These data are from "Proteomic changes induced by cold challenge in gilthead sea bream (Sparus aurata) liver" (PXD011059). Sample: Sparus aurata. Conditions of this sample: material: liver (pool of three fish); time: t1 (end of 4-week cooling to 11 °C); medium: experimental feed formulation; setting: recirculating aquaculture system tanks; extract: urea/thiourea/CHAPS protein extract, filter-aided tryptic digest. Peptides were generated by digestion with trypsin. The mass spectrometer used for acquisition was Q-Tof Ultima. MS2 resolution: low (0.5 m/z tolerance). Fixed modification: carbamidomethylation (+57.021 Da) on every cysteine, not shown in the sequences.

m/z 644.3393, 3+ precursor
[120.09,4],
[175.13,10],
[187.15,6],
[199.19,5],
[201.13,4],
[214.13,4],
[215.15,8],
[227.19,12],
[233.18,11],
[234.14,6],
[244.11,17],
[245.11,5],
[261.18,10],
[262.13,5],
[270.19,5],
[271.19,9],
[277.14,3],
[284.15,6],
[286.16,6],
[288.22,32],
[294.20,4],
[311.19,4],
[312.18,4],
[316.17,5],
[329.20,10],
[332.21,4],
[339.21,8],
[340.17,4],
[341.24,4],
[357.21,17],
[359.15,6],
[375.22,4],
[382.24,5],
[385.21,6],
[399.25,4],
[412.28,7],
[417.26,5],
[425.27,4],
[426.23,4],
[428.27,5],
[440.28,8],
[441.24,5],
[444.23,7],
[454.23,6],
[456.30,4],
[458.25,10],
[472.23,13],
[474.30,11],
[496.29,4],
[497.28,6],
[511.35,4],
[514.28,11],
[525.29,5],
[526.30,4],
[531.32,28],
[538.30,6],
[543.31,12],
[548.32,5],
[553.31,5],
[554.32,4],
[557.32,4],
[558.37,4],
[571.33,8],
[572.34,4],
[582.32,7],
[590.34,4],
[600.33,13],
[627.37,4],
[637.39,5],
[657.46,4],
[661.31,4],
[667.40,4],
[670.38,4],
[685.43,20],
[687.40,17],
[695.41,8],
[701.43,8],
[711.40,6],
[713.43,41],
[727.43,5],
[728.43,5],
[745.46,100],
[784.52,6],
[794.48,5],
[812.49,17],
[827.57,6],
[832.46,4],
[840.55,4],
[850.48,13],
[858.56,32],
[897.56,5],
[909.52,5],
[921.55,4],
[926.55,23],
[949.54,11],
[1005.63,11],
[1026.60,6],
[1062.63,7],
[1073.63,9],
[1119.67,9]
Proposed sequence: KLDADGLVNFITINEIR (prob. 98%)
Monoisotopic mass: 1930.0524 Da
Cleavages seen: 13 of 16
Source protein: Endoplasmic reticulum resident protein 27 (erp27, A0A671YHN1)
Residues: 109-125
Species: Sparus aurata
Measured neutral mass: 1929.996 Da
Peak labels: {"745.46": "y6", "713.43": "b7", "858.56": "y7", "288.22": "y2", "531.32": "y4", "926.55": "b9", "685.43": "a7", "812.49": "b8", "357.21": "b3", "600.33": "b6", "543.31": "b5", "514.28": "y4-17", "1005.63": "y8", "175.13": "y1", "329.20": "a3", "271.19": "y2-17", "1073.63": "b10", "1119.67": "y9", "339.21": "b3-18", "582.32": "b6-18", "794.48": "b8-18", "728.43": "y6-17", "525.29": "b5-18", "417.26": "y3", "727.43": "y6-18", "270.19": "y2-18", "428.27": "b4", "840.55": "y7-18", "399.25": "y3-18", "627.37": "y5-17", "120.09": "immonium F"}